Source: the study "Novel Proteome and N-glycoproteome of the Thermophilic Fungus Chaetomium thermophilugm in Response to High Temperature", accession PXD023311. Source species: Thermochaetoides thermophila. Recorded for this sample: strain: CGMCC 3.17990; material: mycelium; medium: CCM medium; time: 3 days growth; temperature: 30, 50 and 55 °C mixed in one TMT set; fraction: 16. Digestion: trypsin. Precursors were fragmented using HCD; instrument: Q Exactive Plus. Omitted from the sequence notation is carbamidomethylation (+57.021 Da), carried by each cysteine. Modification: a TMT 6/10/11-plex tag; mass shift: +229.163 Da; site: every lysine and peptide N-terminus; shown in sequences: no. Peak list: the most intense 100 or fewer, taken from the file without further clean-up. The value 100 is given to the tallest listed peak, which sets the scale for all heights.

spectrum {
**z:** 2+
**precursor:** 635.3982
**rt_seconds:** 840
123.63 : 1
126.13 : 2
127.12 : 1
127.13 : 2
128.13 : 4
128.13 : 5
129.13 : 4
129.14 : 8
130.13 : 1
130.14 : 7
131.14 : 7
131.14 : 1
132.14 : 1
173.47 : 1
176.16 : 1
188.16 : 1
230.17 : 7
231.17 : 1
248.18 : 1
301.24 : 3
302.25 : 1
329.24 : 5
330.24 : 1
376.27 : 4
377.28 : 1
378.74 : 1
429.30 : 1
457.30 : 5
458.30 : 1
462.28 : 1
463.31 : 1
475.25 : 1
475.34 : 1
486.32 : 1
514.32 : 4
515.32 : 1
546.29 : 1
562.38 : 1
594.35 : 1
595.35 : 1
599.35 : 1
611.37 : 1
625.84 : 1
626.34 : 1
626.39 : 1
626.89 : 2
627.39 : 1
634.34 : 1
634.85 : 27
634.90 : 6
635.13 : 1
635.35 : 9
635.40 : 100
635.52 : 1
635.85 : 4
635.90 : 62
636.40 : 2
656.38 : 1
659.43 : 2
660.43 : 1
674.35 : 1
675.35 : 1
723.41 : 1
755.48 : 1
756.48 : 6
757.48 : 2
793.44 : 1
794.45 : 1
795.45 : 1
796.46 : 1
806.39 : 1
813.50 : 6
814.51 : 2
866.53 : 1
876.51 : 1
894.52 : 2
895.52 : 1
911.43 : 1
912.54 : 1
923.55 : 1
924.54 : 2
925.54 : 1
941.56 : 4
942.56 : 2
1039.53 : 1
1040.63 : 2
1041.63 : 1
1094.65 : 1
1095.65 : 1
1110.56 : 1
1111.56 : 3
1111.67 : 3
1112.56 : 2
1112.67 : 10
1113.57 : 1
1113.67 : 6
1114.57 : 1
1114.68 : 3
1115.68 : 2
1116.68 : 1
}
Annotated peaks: 376.27 y1; 475.34 y2; 562.38 y3; 659.43 y4; 756.48 y5; 378.74 y5++; 813.50 y6; 941.56 y7; 329.24 b1; 457.30 b2; 514.32 b3; 611.37 b4; 795.45 b6; 894.52 b7; 923.55 y7-H2O; 924.54 y7-NH3; 462.28 y7-H2O++; 594.35 b4-NH3; 876.51 b7-H2O; 301.24 a1; 429.30 a2; 486.32 a3; 866.53 a7; 626.39 prec-H2O++; 626.89 prec-NH3++; 635.40 prec++; 230.17 cleaved tag; 126.13 reporter; 127.12 reporter; 127.13 reporter; 128.13 reporter; 128.13 reporter; 129.13 reporter; 129.14 reporter; 130.13 reporter; 130.14 reporter; 131.14 reporter; 131.14 reporter; 132.14 reporter iso1; 231.17 cleaved tag iso1; 302.25 a1 iso1; 330.24 b1 iso1; 377.28 y1 iso1; 458.30 b2 iso1; 515.32 b3 iso1; 595.35 b4-NH3 iso1; 627.39 prec-NH3++ iso1; 635.90 prec++ iso1; 636.40 prec++ iso2; 660.43 y4 iso1; 757.48 y5 iso1; 796.46 b6 iso1; 814.51 y6 iso1; 895.52 b7 iso1; 925.54 y7-NH3 iso1; 942.56 y7 iso1
ID: VQGPPSVK
How sure: 99%
Precursor mass error: -3.1 ppm; Explained intensity: 75%; From protein: Gylcosyl hydrolase 115 C-terminal domain-containing protein (CTHT_0018210, G0S2R7); Residues: 222-229; Species: Chaetomium thermophilum; Precursor neutral mass: 1268.782 Da; Order taken from the database: none
Probably co-isolated: GGMAQMSK, charge 2, m/z 634.35; its peaks: 463.31 y2; 475.25 b3; 546.29 b4; 674.35 b5; 793.44 y5